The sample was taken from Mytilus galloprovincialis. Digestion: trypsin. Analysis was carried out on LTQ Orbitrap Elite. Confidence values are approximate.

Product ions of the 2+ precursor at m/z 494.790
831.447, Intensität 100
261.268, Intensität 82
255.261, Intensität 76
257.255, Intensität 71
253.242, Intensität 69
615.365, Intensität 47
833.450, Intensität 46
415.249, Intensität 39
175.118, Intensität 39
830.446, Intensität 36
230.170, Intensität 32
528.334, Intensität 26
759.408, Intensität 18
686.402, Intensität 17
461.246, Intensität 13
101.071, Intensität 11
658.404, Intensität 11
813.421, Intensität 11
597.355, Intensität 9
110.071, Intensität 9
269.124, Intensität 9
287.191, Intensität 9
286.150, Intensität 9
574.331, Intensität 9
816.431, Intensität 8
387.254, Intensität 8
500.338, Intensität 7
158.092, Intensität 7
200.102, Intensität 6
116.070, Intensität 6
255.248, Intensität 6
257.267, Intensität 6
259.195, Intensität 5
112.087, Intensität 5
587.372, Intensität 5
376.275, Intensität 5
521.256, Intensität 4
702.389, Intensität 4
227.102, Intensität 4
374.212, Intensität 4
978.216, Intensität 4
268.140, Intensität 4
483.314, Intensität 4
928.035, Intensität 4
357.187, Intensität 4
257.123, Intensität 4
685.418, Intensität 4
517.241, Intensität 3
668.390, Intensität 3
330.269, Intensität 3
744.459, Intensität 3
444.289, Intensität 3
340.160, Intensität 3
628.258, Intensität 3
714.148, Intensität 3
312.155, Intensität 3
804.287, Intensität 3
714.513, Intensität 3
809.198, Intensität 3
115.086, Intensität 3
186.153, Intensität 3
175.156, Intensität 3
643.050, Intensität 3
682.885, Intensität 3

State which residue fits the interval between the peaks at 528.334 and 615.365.
The peaks are 87.031 apart, matching serine (S) with residue mass 87.032.

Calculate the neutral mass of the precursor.
By the relation M = (m/z − 1.00728) × 2, M is 987.565 Da.

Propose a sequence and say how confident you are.
(+229.16)-GQISAQR
Match confidence: almost certain
Could also be: -

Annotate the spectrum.
y1 (175.118) | y3 (374.212) | y4 (461.246) | y5 (574.331) | y6 (702.389) | b1 (287.191) | b2 (415.249) | b3 (528.334) | b4 (615.365) | b5 (686.402) | y1-NH3 (158.092) | y2-NH3 (286.150) | y3-NH3 (357.187) | b4-H2O (597.355) | b5-H2O (668.390) | a1 (259.195) | a2 (387.254) | a3 (500.338) | a4 (587.372) | a5 (658.404) | imm. Q (101.071) | imm. R-NH3 (112.087) | tag ion (230.170)

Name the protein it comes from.
Outer dense fiber protein 2 (MGAL_10B014479, A0A8B6FSY5), residues 334 to 340.

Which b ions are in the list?
b1, b2, b3, b4 and b5.

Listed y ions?
y1, y3, y4, y5 and y6.